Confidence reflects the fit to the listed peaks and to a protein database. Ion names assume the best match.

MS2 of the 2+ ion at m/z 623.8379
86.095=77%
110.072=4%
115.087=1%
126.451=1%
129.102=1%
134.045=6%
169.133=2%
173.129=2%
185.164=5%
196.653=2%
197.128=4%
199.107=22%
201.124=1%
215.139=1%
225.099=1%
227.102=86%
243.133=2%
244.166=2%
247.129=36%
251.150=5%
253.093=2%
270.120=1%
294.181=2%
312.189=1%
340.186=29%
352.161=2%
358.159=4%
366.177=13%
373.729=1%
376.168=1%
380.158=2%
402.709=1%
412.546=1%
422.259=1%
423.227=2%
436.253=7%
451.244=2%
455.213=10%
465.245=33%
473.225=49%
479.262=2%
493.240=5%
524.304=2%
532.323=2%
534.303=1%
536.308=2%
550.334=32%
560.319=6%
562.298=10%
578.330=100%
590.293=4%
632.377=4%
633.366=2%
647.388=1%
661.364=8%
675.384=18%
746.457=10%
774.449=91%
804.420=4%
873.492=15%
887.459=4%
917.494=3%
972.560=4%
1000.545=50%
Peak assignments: y1 = 134.045; y2 = 247.129; y3 = 376.168; y4 = 473.225; b4 = 465.245; b5 = 578.330; b6 = 675.384; b7 = 774.449; b8^2+ = 436.253; b9 = 1000.545; y3-H2O = 358.159; y4-H2O = 455.213; y8-H2O^2+ = 451.244; b5-H2O = 560.319; a2 = 185.164; a5 = 550.334; a6 = 647.388; a7 = 746.457; int PV-CO = 169.133; int PV = 197.128; int PE-CO = 199.107; int EL-CO = 215.139; int DH-CO = 225.099; int PE = 227.102; int EL = 243.133; int HL = 251.150; int DH = 253.093; int PVP = 294.181; int PEL = 340.186; int VDH = 352.161; int DHL = 366.177; int PVPE = 423.227; int PVPEL = 536.308; immonium L/I = 86.095; immonium H = 110.072
Best candidate: LVDHLPVPELD
Probability correct: 0.99
Next best: n/a
Theoretical neutral mass: 1245.6605 Da; Explained intensity: 89%; From protein: Uncharacterized protein (SMACR_05423, A0A8S8ZIX9); Residues: 338-348; Species: Sordaria macrospora; Residues the ladder does not order: L1-H4

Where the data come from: Sample from Sordaria macrospora. The sample: strain: R19027 (wild type); genotype: wild type; genome: PRJNA391581; material: mycelium; time: 7 days; medium: BMM liquid medium; method: trypsin digestion, pH 8. Proteolysis was carried out with trypsin.